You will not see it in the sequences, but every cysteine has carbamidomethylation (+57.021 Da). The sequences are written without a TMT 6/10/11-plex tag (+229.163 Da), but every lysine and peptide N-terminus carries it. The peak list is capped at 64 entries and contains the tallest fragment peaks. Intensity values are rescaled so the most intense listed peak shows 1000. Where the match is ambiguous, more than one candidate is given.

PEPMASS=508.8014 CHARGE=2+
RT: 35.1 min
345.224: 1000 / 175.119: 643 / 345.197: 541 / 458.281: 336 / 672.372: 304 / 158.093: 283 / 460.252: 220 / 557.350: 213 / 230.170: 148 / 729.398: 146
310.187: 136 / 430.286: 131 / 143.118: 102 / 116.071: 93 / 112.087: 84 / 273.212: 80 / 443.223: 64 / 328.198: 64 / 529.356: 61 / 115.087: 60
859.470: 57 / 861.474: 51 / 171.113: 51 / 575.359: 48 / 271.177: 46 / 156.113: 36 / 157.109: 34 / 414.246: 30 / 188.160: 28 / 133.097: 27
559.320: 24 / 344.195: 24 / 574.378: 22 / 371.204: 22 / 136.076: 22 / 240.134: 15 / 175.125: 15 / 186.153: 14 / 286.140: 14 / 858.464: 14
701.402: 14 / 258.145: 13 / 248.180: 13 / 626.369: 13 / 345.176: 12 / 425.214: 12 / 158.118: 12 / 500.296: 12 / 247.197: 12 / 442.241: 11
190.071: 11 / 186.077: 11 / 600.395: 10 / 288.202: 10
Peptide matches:
  DIVN[Deamidated]GLR | very high
Mods: deamidation on N4
Precursor error: +1.7 ppm
Intensity explained: 83%
Bonds covered: 6 of 6
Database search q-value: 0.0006
Labelled peaks:
112.087	imm. R-17
143.118	int. GL-28
157.109	y1-18
158.093	y1-17
171.113	int. GL
175.119	y1
230.170	intact tag
271.177	y2-17
286.140	int. N[Deamidated]GL
288.202	y2
328.198	y3-17
345.197	b1
345.224	y3
430.286	a2
442.241	y4-18
443.223	y4-17
458.281	b2
460.252	y4
529.356	a3
557.350	b3
559.320	y5
672.372	b4
701.402	a5
729.398	b5

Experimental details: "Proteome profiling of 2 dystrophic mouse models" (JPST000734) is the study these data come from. The sample is from Mus musculus. Recorded for this sample: strain: C57BL/6 background; material: tibialis anterior muscle; health: mixed: healthy and Duchenne muscular dystrophy models; multiplexed genotypes: wild type, mdx, mdx52 (3 mice each); fraction: IEF fraction 09. Protease: trypsin. The peptide ions were fragmented by HCD; the mass spectrometer was Q Exactive.